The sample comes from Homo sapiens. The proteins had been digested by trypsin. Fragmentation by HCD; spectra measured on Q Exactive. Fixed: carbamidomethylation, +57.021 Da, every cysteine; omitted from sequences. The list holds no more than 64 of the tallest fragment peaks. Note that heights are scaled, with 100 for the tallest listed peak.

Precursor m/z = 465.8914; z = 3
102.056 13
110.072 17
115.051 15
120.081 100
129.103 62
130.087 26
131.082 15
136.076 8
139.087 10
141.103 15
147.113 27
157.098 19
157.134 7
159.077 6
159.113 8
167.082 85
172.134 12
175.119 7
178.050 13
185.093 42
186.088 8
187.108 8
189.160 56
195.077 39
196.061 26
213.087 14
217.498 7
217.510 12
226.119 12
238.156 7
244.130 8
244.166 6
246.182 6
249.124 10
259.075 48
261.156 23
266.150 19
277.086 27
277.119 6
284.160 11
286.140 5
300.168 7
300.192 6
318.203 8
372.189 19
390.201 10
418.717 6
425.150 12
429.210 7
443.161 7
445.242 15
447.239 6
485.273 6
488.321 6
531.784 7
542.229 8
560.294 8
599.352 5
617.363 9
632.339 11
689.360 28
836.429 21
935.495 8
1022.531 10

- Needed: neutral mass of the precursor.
  Neutral mass: 1394.652 Da; formula: (m/z − 1.00728) × 3.

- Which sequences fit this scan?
  EM[Oxidation]PSVFGK[GG]ENK
Match probability: 99%
Other candidates: none

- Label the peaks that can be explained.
  147.113: y1, 261.156: y2, 131.082: y2^2, 390.201: y3, 632.339: y4, 689.360: y5, 836.429: y6, 418.717: y6^2, 935.495: y7, 1022.531: y8, 560.294: y9^2, 277.086: b2, 129.103: y1-H2O, 130.087: y1-NH3, 244.130: y2-NH3, 372.189: y3-H2O, 213.087: b2-CH4SO, 259.075: b2-H2O, 443.161: b4-H2O, 542.229: b5-H2O, 102.056: a1, 266.150: internal-PSV-H2O, 284.160: internal-PSV, 429.210: internal-GK[GG]E, 447.239: internal-FGK[GG], 120.081: imm F

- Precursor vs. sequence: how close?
  Theoretical m/z 465.8906; mass error +1.7 ppm.

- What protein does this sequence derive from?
  EH domain-containing protein 2 (EHD2, Q9NZN4), residues 317 to 327; the same sequence is also encoded elsewhere (other genes: 1).